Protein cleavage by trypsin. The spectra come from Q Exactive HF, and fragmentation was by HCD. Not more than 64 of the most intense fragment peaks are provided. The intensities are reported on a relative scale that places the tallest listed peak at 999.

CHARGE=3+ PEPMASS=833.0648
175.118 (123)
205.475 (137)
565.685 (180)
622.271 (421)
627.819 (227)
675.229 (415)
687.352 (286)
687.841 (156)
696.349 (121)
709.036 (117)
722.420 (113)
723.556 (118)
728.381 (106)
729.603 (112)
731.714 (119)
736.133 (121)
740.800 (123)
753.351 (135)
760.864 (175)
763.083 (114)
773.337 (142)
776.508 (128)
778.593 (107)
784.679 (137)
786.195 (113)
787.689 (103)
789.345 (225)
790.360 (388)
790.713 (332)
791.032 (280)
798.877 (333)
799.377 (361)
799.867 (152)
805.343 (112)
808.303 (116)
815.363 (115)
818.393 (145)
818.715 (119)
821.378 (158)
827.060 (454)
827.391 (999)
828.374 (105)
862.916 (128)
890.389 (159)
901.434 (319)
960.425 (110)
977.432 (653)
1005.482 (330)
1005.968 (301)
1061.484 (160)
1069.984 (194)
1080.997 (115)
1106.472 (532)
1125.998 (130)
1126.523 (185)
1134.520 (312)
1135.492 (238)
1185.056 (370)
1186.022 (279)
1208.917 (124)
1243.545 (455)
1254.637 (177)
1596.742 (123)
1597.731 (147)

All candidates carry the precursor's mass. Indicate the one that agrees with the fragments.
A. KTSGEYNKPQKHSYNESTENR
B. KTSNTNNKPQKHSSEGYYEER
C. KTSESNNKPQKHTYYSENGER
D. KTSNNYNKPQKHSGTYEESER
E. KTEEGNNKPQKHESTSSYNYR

E fits best. b and y ions matched to peaks: 4 for A, 3 for B, 3 for C, 3 for D and 20 for E.

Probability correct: 99%
Interpreted peaks: 175.118 [y1], 789.345 [y6], 890.389 [y7], 977.432 [y8], 1106.472 [y9], 1243.545 [y10], 622.271 [y10^2], 1596.742 [y13], 798.877 [y13^2], 862.916 [y14^2], 1005.482 [y17^2], 1069.984 [y18^2], 1134.520 [y19^2], 1185.056 [y20^2], 773.337 [b7], 901.434 [b8], 1254.637 [b11], 627.819 [b11^2], 696.349 [b12^2], 760.864 [b13^2], 960.425 [y8-NH3], 790.360 [y13-NH3^2], 1061.484 [y18-NH3^2], 1125.998 [y19-NH3^2], 687.352 [b12-H2O^2], 687.841 [b12-NH3^2], 827.060 [precursor-H2O^3], 827.391 [precursor-NH3^3], 799.377 [y13^2 M+1]